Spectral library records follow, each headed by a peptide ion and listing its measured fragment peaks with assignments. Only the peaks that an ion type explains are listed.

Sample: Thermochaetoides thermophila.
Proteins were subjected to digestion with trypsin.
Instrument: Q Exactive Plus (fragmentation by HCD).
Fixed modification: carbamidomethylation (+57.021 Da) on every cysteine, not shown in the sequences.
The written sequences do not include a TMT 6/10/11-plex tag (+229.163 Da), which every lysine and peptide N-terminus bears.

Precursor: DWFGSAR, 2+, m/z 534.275
112.087 = 10 (R-NH3 immonium)
120.081 = 8 (F immonium)
157.108 = 2 (y1-H2O)
158.092 = 21 (y1-NH3)
159.076 = 3 (internal SA)
159.091 = 4 (W immonium)
175.119 = 62 (y1)
229.129 = 15 (y2-NH3)
230.170 = 24 (whole tag)
246.155 = 5 (y2)
316.161 = 6 (y3-NH3)
333.188 = 3 (y3)
345.196 = 53 (b1)
373.182 = 8 (y4-NH3)
390.208 = 11 (y4)
503.281 = 9 (a2)
513.263 = 5 (b2-H2O)
519.271 = 7 (y5-H2O)
520.250 = 4 (y5-NH3)
525.272 = 20 (precursor-H2O²⁺)
531.274 = 25 (b2)
537.277 = 19 (y5)
650.348 = 8 (a3)
678.344 = 25 (b3)
705.351 = 2 (y6-H2O)
706.331 = 4 (y6-NH3)
723.356 = 100 (y6)
735.365 = 40 (b4)
794.403 = 17 (a5)
804.388 = 17 (b5-H2O)
822.398 = 53 (b5)
865.439 = 12 (a6)
875.426 = 6 (b6-H2O)
893.436 = 19 (b6)
Estimated probability: 99%

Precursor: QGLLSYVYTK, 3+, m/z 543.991
136.075 = 96 (Y immonium)
223.107 = 5 (internal SY-CO)
230.170 = 10 (whole tag)
235.144 = 9 (internal YV-CO)
237.123 = 3 (internal YT-CO)
251.101 = 2 (internal SY)
263.138 = 3 (internal YV)
265.118 = 2 (internal YT)
311.690 = 3 (y3-H2O²⁺)
358.227 = 4 (b1)
361.225 = 2 (y4-H2O²⁺)
376.275 = 44 (y1)
415.249 = 9 (b2)
459.312 = 2 (y2-H2O)
477.322 = 69 (y2)
500.339 = 5 (a3)
528.333 = 31 (b3)
613.423 = 2 (a4)
622.375 = 11 (y3-H2O)
640.386 = 100 (y3)
641.415 = 21 (b4)
700.454 = 4 (a5)
710.439 = 55 (b5-H2O)
721.444 = 3 (y4-H2O)
728.449 = 62 (b5)
739.454 = 18 (y4)
863.518 = 13 (a6)
873.502 = 18 (b6-H2O)
891.513 = 47 (b6)
902.518 = 3 (y5)
962.586 = 2 (a7)
990.580 = 17 (b7)
Estimated probability: 99%

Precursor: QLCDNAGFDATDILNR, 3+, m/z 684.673
120.080 = 92 (F immonium)
133.043 = 13 (C(cam) immonium)
175.119 = 21 (y1)
177.102 = 19 (internal GF-CO)
205.097 = 10 (internal GF)
230.077 = 13 (internal DN)
230.170 = 20 (whole tag)
263.102 = 13 (internal FD)
272.135 = 10 (y2-NH3)
276.064 = 7 (internal CD)
289.161 = 14 (y2)
320.123 = 10 (internal GFD)
330.232 = 5 (a1)
358.228 = 37 (b1)
385.218 = 6 (y3-NH3)
390.106 = 8 (internal CDN)
402.244 = 25 (y3)
403.144 = 6 (internal DATD)
443.317 = 6 (a2)
471.312 = 74 (b2)
515.329 = 60 (y4)
630.356 = 47 (y5)
631.344 = 50 (b3)
731.404 = 66 (y6)
746.369 = 64 (b4)
784.430 = 8 (y7-H2O)
802.441 = 72 (y7)
832.417 = 6 (a5)
860.412 = 69 (b5)
899.457 = 12 (y8-H2O)
903.454 = 13 (a6)
917.467 = 100 (y8)
931.449 = 31 (b6)
971.444 = 26 (b7-NH3)
988.470 = 67 (b7)
1064.535 = 23 (y9)
1121.556 = 44 (y10)
1192.594 = 6 (y11)
Estimated probability: 99%

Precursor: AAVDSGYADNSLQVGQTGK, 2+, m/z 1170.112
230.170 = 56 (whole tag)
273.212 = 11 (a1)
301.207 = 28 (b1)
344.248 = 12 (a2)
372.243 = 48 (b2)
376.275 = 17 (y1)
433.296 = 38 (y2)
443.316 = 7 (a3)
471.312 = 32 (b3)
534.343 = 42 (y3)
586.338 = 100 (b4)
645.375 = 6 (y4-NH3)
662.402 = 16 (y4)
673.372 = 17 (b5)
719.423 = 94 (y5)
730.392 = 20 (b6)
800.477 = 4 (y6-H2O)
818.491 = 50 (y6)
865.460 = 11 (a7)
893.455 = 26 (b7)
929.526 = 12 (y7-NH3)
946.553 = 31 (y7)
964.494 = 17 (b8)
1059.639 = 16 (y8)
1079.518 = 50 (b9)
1129.626 = 4 (y9-NH3)
1146.662 = 11 (y9)
1161.105 = 14 (precursor-H2O²⁺)
1161.606 = 53 (precursor-NH3²⁺)
1193.557 = 11 (b10)
1243.688 = 5 (y10-NH3)
1260.710 = 30 (y10)
1263.573 = 6 (b11-NH3)
1280.587 = 18 (b11)
1375.739 = 14 (y11)
1393.683 = 11 (b12)
1446.770 = 9 (y12)
1521.739 = 19 (b13)
1592.814 = 5 (y13-NH3)
1620.797 = 14 (b14)
1666.848 = 6 (y14)
1753.876 = 7 (y15)
Estimated probability: 99%

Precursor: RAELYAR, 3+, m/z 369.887
112.087 = 23 (R-NH3 immonium)
136.075 = 95 (Y immonium)
158.092 = 27 (y1-NH3)
175.119 = 86 (y1)
193.639 = 22 (b1²⁺)
207.113 = 8 (internal YA-CO)
229.129 = 26 (y2-NH3)
230.170 = 48 (whole tag)
235.107 = 7 (internal YA)
246.155 = 45 (y2)
293.678 = 61 (b3²⁺)
350.221 = 29 (b4²⁺)
392.192 = 14 (y3-NH3)
409.218 = 100 (y3)
431.753 = 29 (b5²⁺)
440.281 = 59 (b2-NH3)
467.272 = 8 (b6²⁺)
522.303 = 51 (y4)
569.324 = 67 (b3-NH3)
586.350 = 11 (b3)
633.335 = 11 (y5-H2O)
651.345 = 17 (y5)
682.407 = 18 (b4-NH3)
699.436 = 12 (b4)
722.383 = 33 (y6)
862.498 = 6 (b5)
Estimated probability: 99%